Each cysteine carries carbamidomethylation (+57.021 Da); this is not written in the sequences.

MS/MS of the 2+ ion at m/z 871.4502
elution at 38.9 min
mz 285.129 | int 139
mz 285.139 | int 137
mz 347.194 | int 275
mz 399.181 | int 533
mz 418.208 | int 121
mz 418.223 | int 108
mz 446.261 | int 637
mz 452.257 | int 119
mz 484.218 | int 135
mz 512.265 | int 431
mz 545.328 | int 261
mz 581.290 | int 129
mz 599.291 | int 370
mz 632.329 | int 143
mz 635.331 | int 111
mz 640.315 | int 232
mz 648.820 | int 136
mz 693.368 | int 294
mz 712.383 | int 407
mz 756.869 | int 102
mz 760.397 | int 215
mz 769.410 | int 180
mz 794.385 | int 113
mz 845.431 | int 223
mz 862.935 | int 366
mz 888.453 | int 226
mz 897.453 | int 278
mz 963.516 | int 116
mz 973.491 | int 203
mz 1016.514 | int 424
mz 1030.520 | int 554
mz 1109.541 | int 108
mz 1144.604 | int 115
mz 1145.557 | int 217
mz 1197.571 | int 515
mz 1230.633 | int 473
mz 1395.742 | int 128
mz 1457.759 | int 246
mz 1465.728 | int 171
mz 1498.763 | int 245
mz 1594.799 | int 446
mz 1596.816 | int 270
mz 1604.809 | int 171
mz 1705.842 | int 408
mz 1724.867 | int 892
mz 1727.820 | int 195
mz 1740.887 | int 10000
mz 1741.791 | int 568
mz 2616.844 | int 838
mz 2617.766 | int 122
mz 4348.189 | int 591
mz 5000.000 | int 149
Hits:
#1 FHNISLGQGQDVVAEK | near certain, 99%
PTMs: none
Monoisotopic mass: 1740.8795 Da
Bonds covered: 11 of 15
Residues whose order the peaks leave open: G9-D11, A14-K16
Ion assignments:
mz 285.129 | int 139 | ann n/a
mz 285.139 | int 137 | ann b2
mz 347.194 | int 275 | ann y3
mz 399.181 | int 533 | ann b3
mz 418.208 | int 121 | ann n/a
mz 418.223 | int 108 | ann n/a
mz 446.261 | int 637 | ann y4
mz 452.257 | int 119 | ann n/a
mz 484.218 | int 135 | ann n/a
mz 512.265 | int 431 | ann b4
mz 545.328 | int 261 | ann y5
mz 581.290 | int 129 | ann b5-H2O
mz 599.291 | int 370 | ann b5
mz 632.329 | int 143 | ann n/a
mz 635.331 | int 111 | ann n/a
mz 640.315 | int 232 | ann b12-NH3++
mz 648.820 | int 136 | ann b12++
mz 693.368 | int 294 | ann n/a
mz 712.383 | int 407 | ann b6
mz 756.869 | int 102 | ann n/a
mz 760.397 | int 215 | ann n/a
mz 769.410 | int 180 | ann b7
mz 794.385 | int 113 | ann n/a
mz 845.431 | int 223 | ann y8
mz 862.935 | int 366 | ann prec-NH3++
mz 888.453 | int 226 | ann n/a
mz 897.453 | int 278 | ann b8
mz 963.516 | int 116 | ann n/a
mz 973.491 | int 203 | ann y9
mz 1016.514 | int 424 | ann n/a
mz 1030.520 | int 554 | ann y10
mz 1109.541 | int 108 | ann n/a
mz 1144.604 | int 115 | ann n/a
mz 1145.557 | int 217 | ann n/a
mz 1197.571 | int 515 | ann b11
mz 1230.633 | int 473 | ann y12
mz 1395.742 | int 128 | ann n/a
mz 1457.759 | int 246 | ann y14
mz 1465.728 | int 171 | ann n/a
mz 1498.763 | int 245 | ann n/a
mz 1594.799 | int 446 | ann y15
mz 1596.816 | int 270 | ann n/a
mz 1604.809 | int 171 | ann n/a
mz 1705.842 | int 408 | ann n/a
mz 1724.867 | int 892 | ann n/a
mz 1727.820 | int 195 | ann n/a
mz 1740.887 | int 10000 | ann n/a
mz 1741.791 | int 568 | ann n/a
mz 2616.844 | int 838 | ann n/a
mz 2617.766 | int 122 | ann n/a
mz 4348.189 | int 591 | ann n/a
mz 5000.000 | int 149 | ann n/a

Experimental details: Species of origin: Adineta vaga. Conditions of this sample: material: whole animal soluble protein extract. Protease for the digest: trypsin. Run on timsTOF Pro.